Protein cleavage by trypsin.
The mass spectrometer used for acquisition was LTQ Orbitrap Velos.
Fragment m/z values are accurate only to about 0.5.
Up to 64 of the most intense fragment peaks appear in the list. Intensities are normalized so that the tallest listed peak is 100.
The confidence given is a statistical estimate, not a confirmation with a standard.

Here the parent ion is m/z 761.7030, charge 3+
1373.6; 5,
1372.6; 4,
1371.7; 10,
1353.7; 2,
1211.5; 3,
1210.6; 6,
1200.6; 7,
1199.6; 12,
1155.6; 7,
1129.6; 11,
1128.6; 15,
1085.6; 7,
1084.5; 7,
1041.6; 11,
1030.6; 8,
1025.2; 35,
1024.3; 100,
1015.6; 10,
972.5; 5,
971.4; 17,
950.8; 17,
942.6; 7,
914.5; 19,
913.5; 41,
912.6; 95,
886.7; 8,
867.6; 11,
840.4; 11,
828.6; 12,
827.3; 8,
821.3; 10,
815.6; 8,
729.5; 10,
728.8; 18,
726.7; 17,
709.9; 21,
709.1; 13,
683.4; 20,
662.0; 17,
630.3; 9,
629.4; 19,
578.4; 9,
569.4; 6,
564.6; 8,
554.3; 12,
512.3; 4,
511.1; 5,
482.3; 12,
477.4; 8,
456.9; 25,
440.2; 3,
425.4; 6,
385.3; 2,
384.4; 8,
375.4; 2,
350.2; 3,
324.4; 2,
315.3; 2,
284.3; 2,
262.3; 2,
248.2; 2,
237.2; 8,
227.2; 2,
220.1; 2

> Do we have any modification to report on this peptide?
No.

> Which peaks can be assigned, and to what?
b2 237.2
b6^2+ 350.2
y7^2+ 456.9
y4 482.3
b11-H2O^2+ 569.4
b11^2+ 578.4
y5 629.4
y5 M+1 630.3
y18^3+ 683.4
y13^2+ or y19^3+ 728.8
y6 815.6
b7 827.3
y15^2+ 828.6
y7 912.6
y7 M+1 913.5
y17^2+ 950.8
y18^2+ 1024.3
y8 1041.6
b10 1084.5
y9 1128.6
y9 M+1 1129.6
b11 1155.6
y10 1199.6
y10 M+1 1200.6
b13-H2O 1353.7
b13 1371.7
b13 M+1 1372.6

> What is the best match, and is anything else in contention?
#1 VHFEDAQTGVASEPWFGHLR - secure